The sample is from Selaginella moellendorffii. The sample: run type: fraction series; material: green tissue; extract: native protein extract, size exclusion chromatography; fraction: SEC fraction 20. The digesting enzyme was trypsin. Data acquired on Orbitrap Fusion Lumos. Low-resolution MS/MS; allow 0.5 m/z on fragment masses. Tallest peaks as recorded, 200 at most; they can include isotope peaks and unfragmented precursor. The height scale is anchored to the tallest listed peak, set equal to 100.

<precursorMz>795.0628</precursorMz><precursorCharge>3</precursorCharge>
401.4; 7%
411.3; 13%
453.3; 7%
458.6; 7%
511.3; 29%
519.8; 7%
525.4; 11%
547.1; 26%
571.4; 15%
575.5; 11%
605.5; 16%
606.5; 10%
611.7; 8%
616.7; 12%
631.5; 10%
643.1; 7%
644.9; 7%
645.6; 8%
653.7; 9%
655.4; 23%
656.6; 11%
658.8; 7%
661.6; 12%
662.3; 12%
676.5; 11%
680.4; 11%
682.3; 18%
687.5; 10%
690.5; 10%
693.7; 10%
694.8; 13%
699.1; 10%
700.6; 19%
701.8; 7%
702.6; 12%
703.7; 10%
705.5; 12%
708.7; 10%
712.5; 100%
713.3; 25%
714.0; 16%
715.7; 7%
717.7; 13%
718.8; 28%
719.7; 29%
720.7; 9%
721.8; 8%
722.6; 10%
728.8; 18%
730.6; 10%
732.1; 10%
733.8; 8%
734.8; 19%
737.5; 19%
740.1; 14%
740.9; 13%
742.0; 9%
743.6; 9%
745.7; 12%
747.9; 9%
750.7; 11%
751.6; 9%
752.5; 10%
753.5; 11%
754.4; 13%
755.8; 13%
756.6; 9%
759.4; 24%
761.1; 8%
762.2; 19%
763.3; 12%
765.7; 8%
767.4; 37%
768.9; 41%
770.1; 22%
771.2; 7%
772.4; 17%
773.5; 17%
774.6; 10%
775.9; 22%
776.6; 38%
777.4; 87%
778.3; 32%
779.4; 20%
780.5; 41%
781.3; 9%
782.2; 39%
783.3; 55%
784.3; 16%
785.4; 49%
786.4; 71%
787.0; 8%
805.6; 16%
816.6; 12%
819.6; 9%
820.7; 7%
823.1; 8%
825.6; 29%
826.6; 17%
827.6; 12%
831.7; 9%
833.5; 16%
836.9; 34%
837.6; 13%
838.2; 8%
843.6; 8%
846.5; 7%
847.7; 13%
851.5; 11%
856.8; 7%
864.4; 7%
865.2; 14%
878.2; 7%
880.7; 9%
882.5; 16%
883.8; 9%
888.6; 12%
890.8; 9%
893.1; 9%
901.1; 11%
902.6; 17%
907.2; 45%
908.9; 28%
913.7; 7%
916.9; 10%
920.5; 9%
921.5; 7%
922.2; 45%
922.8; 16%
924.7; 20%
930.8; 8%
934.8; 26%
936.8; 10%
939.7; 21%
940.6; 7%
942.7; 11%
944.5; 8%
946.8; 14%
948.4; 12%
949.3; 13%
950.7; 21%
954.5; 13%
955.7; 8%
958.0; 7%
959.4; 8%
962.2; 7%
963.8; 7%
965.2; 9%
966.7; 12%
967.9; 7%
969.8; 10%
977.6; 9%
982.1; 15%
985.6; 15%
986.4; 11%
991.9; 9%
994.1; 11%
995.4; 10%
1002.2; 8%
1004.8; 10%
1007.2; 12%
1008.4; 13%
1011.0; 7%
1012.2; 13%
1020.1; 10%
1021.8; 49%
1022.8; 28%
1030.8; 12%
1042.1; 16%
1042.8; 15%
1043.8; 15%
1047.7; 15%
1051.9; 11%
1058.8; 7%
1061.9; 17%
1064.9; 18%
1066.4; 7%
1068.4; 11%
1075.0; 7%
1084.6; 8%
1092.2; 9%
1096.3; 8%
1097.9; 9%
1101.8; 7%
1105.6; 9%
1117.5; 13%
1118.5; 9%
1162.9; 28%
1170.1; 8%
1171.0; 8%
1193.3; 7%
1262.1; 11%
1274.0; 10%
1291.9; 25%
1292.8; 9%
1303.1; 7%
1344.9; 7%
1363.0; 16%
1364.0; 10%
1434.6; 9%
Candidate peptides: {"GVVSDLFETLTEAPVLGSDDYR": "99%"}
Chemical formula: C105H163N25O38
Bonds covered: 13 of 21
Assignments: 453.3: y3; 458.6: b5; 571.4: b6; 611.7: y11^2; 655.4: y5; 656.6: y5 isotope; 700.6: b7-18; 701.8: b7-18 isotope; 712.5: y6; 713.3: y6 isotope; 730.6: b14^2; 768.9: y14^2; 825.6: y7; 826.6: y7 isotope; 836.9: b16^2; 847.7: b8; 865.2: b17^2; 907.2: y16^2; 908.9: b18^2; 924.7: y8; 963.8: y17^2; 1021.8: y9; 1022.8: y9 isotope; 1064.9: y19^2; 1162.9: b11; 1291.9: b12; 1292.8: b12 isotope; 1344.9: b13-18; 1363.0: b13; 1364.0: b13 isotope